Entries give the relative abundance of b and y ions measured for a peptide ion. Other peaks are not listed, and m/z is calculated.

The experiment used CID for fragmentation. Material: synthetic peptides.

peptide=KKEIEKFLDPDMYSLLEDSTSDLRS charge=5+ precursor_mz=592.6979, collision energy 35
1) 167.113  1 [b4+++]
2) 188.121  2 [y3++]
3) 210.127  1 [b5+++]
4) 250.166  2 [b4++]
5) 257.197  2 [b2]
6) 262.151  48 [y2]
7) 289.151  51 [y5++]
8) 339.674  56 [y6++]
9) 375.235  152 [y3]
10) 383.190  26 [y7++]
11) 386.240  6 [b3]
12) 410.236  12 [b10+++]
13) 440.704  21 [y8++]
14) 448.578  227 [b11+++]
15) 452.269  22 [b7++]
16) 490.262  291 [y4]
17) 499.324  25 [b4]
18) 505.225  88 [y9++]
19) 546.613  192 [b13+++]
20) 561.767  331 [y10++]
21) 566.324  213 [b9++]
22) 575.624  586 [b14+++]
23) 577.294  491 [y5]
24) 613.318  349 [b15+++]
25) 618.309  165 [y11++]
26) 628.366  23 [b5]
27) 651.013  336 [b16+++]
28) 661.825  149 [y12++]
29) 672.364  588 [b11++]
30) 678.342  124 [y6]
31) 694.027  186 [b17+++]
32) 732.370  75 [b18+++]
33) 737.884  999 [b12++]
34) 743.357  203 [y13++]
35) 756.461  196 [b6]
36) 761.380  247 [b19+++]
37) 765.374  66 [y7]
38) 795.063  44 [b20+++]
39) 808.877  40 [y14++]
40) 819.416  312 [b13++]
41) 824.073  65 [b21+++]
42) 858.747  4 [y22+++]
43) 862.416  206 [b22+++]
44) 862.932  206 [b14++]
45) 866.391  8 [y15++]
46) 880.401  39 [y8]
47) 900.110  19 [b23+++]
48) 901.762  6 [y23+++]
49) 903.530  6 [b7]
50) 919.474  219 [b15++]
51) 944.460  4 [y24+++]
52) 952.144  4 [b24+++]
53) 972.431  4 [y17++]
54) 1009.443  21 [y9]
55) 1016.614  6 [b8]
56) 1040.537  5 [b17++]
57) 1102.507  1 [y19++]
58) 1122.527  2 [y10]
59) 1131.641  4 [b9]
60) 1141.567  1 [b19++]
61) 1235.607  1 [b21++]
62) 1235.611  1 [y11]
63) 1287.618  1 [y22++]

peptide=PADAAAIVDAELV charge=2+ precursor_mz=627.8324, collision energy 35
1) 231.170  32 [y2]
2) 284.124  13 [b3]
3) 355.161  17 [b4]
4) 360.213  12 [y3]
5) 426.198  35 [b5]
6) 431.250  22 [y4]
7) 497.235  210 [b6]
8) 546.277  373 [y5]
9) 610.320  999 [b7]
10) 645.345  744 [y6]
11) 709.388  413 [b8]
12) 758.429  189 [y7]
13) 824.415  35 [b9]
14) 829.467  43 [y8]
15) 895.452  35 [b10]
16) 900.504  14 [y9]
17) 971.541  1 [y10]
18) 1024.495  243 [b11]
19) 1137.579  57 [b12]

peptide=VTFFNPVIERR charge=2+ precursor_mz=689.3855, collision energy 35
1) 201.123  17 [b2]
2) 331.220  999 [y2]
3) 336.711  7 [y5++]
4) 348.192  57 [b3]
5) 385.238  260 [y6++]
6) 442.259  177 [y7++]
7) 460.263  80 [y3]
8) 495.260  94 [b4]
9) 515.793  212 [y8++]
10) 573.347  96 [y4]
11) 589.327  574 [y9++]
12) 609.303  122 [b5]
13) 639.851  344 [y10++]
14) 672.415  200 [y5]
15) 706.356  31 [b6]
16) 769.468  538 [y6]
17) 805.424  71 [b7]
18) 883.511  205 [y7]
19) 918.508  57 [b8]
20) 1030.579  202 [y8]
21) 1047.551  228 [b9]
22) 1177.648  48 [y9]
23) 1203.652  513 [b10]
24) 1278.695  4 [y10]

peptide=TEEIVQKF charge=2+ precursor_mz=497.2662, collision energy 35
1) 166.086  180 [y1]
2) 231.098  468 [b2]
3) 294.181  263 [y2]
4) 360.140  321 [b3]
5) 382.221  7 [y6++]
6) 414.727  313 [b7++]
7) 422.240  262 [y3]
8) 446.742  9 [y7++]
9) 473.224  352 [b4]
10) 521.308  488 [y4]
11) 572.293  223 [b5]
12) 634.392  266 [y5]
13) 700.351  397 [b6]
14) 763.435  999 [y6]
15) 828.446  399 [b7]
16) 892.477  14 [y7]

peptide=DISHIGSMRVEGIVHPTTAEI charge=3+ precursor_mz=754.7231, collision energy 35
1) 227.108  10 [b4++]
2) 229.118  22 [b2]
3) 261.145  14 [y2]
4) 312.161  3 [b6++]
5) 316.150  25 [b3]
6) 332.182  7 [y3]
7) 421.197  8 [b8++]
8) 433.229  22 [y4]
9) 434.232  18 [y8++]
10) 453.209  48 [b4]
11) 499.248  43 [b9++]
12) 519.285  14 [y10++]
13) 534.277  16 [y5]
14) 548.782  32 [b10++]
15) 566.293  84 [b5]
16) 613.303  80 [b11++]
17) 623.315  283 [b6]
18) 631.330  228 [y6]
19) 633.340  73 [y12++]
20) 698.356  999 [b13++]
21) 710.347  857 [b7]
22) 711.391  418 [y13++]
23) 747.890  50 [b14++]
24) 768.389  26 [y7]
25) 776.911  29 [y14++]
26) 816.420  179 [b15++]
27) 820.427  35 [y15++]
28) 841.387  5 [b8]
29) 848.938  218 [y16++]
30) 864.946  129 [b16++]
31) 867.457  31 [y8]
32) 905.480  114 [y17++]
33) 915.470  51 [b17++]
34) 965.994  19 [b18++]
35) 974.009  67 [y18++]
36) 980.541  28 [y9]
37) 997.488  25 [b9]
38) 1001.512  45 [b19++]
39) 1017.525  127 [y19++]
40) 1037.563  30 [y10]
41) 1066.034  222 [b20++]
42) 1096.557  9 [b10]
43) 1166.605  13 [y11]
44) 1225.599  7 [b11]
45) 1265.674  34 [y12]
46) 1282.621  6 [b12]
47) 1395.705  5 [b13]
48) 1421.775  1 [y13]
49) 1494.773  15 [b14]
50) 1631.832  3 [b15]

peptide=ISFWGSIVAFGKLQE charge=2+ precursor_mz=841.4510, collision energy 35
1) 276.119  20 [y2]
2) 389.203  51 [y3]
3) 396.716  29 [y7++]
4) 446.250  19 [y8++]
5) 517.298  107 [y4]
6) 534.271  20 [b4]
7) 546.308  45 [y10++]
8) 574.320  296 [y5]
9) 591.293  35 [b5]
10) 647.353  7 [b12++]
11) 678.325  118 [b6]
12) 721.388  175 [y6]
13) 741.393  336 [y13++]
14) 767.924  999 [b14++]
15) 784.909  220 [y14++]
16) 791.409  367 [b7]
17) 792.425  673 [y7]
18) 890.477  149 [b8]
19) 891.493  445 [y8]
20) 961.514  143 [b9]
21) 1004.578  67 [y9]
22) 1091.609  131 [y10]
23) 1108.583  114 [b10]
24) 1148.631  233 [y11]
25) 1165.604  97 [b11]
26) 1293.699  49 [b12]
27) 1334.710  45 [y12]
28) 1406.783  171 [b13]
29) 1481.779  21 [y13]

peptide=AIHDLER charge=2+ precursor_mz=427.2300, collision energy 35
1) 175.119  61 [y1]
2) 185.128  21 [b2]
3) 219.111  3 [b4++]
4) 304.162  38 [y2]
5) 322.187  82 [b3]
6) 335.169  999 [y5++]
7) 340.174  13 [b6++]
8) 391.711  38 [y6++]
9) 417.246  204 [y3]
10) 437.214  18 [b4]
11) 532.273  143 [y4]
12) 550.298  6 [b5]
13) 669.331  175 [y5]
14) 679.341  31 [b6]
15) 782.416  2 [y6]

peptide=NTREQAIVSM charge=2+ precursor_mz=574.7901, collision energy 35
1) 216.098  7 [b2]
2) 237.090  543 [y2]
3) 315.154  1 [b5++]
4) 336.159  292 [y3]
5) 372.199  29 [b3]
6) 407.214  72 [b7++]
7) 449.243  102 [y4]
8) 456.749  352 [b8++]
9) 467.245  35 [y8++]
10) 500.265  734 [b9++]
11) 501.242  45 [b4]
12) 517.769  156 [y9++]
13) 520.280  72 [y5]
14) 629.300  63 [b5]
15) 648.339  15 [y6]
16) 700.337  121 [b6]
17) 777.381  12 [y7]
18) 813.421  782 [b7]
19) 912.490  999 [b8]
20) 933.482  17 [y8]
21) 999.522  79 [b9]
22) 1034.530  4 [y9]

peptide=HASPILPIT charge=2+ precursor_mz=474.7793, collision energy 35
1) 197.098  6 [b4++]
2) 209.103  1 [b2]
3) 233.150  61 [y2]
4) 296.135  5 [b3]
5) 310.182  2 [b6++]
6) 330.202  546 [y3]
7) 358.708  173 [b7++]
8) 393.188  17 [b4]
9) 415.250  999 [b8++]
10) 443.286  90 [y4]
11) 506.272  37 [b5]
12) 556.370  5 [y5]
13) 619.356  737 [b6]
14) 653.423  11 [y6]
15) 716.409  209 [b7]
16) 740.455  2 [y7]
17) 811.492  8 [y8]
18) 829.493  341 [b8]